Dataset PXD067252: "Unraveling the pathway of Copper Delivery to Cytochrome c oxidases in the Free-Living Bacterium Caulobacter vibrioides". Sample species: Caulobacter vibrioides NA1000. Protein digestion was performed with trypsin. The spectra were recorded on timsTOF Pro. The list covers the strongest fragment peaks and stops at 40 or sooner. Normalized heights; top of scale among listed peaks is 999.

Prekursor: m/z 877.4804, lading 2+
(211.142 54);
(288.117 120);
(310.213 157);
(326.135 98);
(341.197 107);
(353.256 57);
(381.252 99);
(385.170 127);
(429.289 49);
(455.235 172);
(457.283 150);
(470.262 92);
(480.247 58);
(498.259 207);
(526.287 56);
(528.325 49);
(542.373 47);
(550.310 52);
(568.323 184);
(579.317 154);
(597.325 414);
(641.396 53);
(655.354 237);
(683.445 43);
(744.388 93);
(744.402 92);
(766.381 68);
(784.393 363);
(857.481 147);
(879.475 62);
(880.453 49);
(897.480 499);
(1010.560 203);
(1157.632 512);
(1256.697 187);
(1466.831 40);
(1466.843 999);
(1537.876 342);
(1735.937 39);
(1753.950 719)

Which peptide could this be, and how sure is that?
SEAPLVFILESLNHGK, probability 0.99

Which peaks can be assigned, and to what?
341.197 = y3; 455.235 = y4; 568.323 = y5; 655.354 = y6; 784.393 = y7; 897.480 = y8; 1010.560 = y9; 1157.632 = y10; 579.317 = y10++; 1256.697 = y11; 1466.831 = y13; 1537.876 = y14; 288.117 = b3; 385.170 = b4; 498.259 = b5; 597.325 = b6; 744.388 = b7; 857.481 = b8; 766.381 = y7-H2O; 879.475 = y8-H2O; 880.453 = y8-NH3; 480.247 = b5-H2O; 470.262 = a5; 1753.950 = parent; 211.142 = int(PL); 310.213 = int(PLV); 381.252 = int(APLV); 457.283 = int(PLVF); 683.445 = int(PLVFIL)

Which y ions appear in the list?
y3, y4, y5, y6, y7, y8, y9, y10, y11, y13 and y14.

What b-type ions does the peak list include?
b3, b4, b5, b6, b7 and b8.

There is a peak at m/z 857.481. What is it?
Peak m/z 857.481 -> b8: the first 8 residues (SEAPLVFI), charge 1+.